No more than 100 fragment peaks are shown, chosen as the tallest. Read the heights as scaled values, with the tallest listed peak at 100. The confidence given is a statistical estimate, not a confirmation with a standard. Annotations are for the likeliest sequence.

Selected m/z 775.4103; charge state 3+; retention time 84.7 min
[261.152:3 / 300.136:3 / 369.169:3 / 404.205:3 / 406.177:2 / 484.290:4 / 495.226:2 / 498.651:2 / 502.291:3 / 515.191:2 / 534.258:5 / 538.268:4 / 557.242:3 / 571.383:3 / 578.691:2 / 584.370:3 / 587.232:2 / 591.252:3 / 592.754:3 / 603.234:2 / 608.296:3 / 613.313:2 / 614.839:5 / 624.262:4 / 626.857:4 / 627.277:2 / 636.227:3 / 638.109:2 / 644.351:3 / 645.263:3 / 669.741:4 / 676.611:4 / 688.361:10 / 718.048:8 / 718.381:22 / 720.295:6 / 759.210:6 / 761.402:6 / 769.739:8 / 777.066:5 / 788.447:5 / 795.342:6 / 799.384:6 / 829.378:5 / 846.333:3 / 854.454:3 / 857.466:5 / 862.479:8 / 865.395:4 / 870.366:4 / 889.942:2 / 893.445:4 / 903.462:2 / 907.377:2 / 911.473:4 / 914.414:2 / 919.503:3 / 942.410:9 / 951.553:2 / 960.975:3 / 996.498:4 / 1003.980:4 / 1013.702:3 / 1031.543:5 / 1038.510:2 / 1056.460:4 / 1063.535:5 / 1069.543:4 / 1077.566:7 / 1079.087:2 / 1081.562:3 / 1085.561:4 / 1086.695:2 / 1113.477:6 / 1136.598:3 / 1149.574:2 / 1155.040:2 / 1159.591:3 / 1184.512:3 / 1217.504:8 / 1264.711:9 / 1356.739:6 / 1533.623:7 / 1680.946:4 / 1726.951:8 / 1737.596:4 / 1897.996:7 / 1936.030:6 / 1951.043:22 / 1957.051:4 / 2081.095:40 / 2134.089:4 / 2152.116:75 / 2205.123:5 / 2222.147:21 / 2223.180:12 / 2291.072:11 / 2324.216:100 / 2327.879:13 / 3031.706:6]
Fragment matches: 261.152 -> y(2)+ +NK, 1136.598 -> y(10)+, 1264.711 -> y(11)+ +K, 788.447 -> y(14)++ +VVL, 919.503 -> y(16)++ +DF, 2081.095 -> y(18)+ +EN, 2152.116 -> y(19)+ +A, 718.048 -> y(19)+++, 2223.180 -> y(20)+ +A, 2134.089 -> y(19)-H2O+, 2205.123 -> y(20)-H2O+, 769.739 -> p-NH3+++, 2324.216 -> p+
Candidates:
1) TAAENDFVVLKKDVDAAYLNK (0.90)
Modified residues: none
Molecular formula: C104H166N26O34
Calculated mass: 2323.2060 Da
Intensity explained: 39%
Bonds covered: 8 of 20
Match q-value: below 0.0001
From protein: Keratin, type II cytoskeletal 4 (KRT4, P19013)
Protein positions: 235-255
Organism: Homo sapiens
Measured neutral mass: 2323.209 Da
Residues whose order the peaks leave open: E4-N5, D6-F7, V8-L10, K12-L19, N20-K21

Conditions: The sample was obtained from Homo sapiens. Digestion protease: trypsin. Acquisition instrument: timsTOF Pro 2.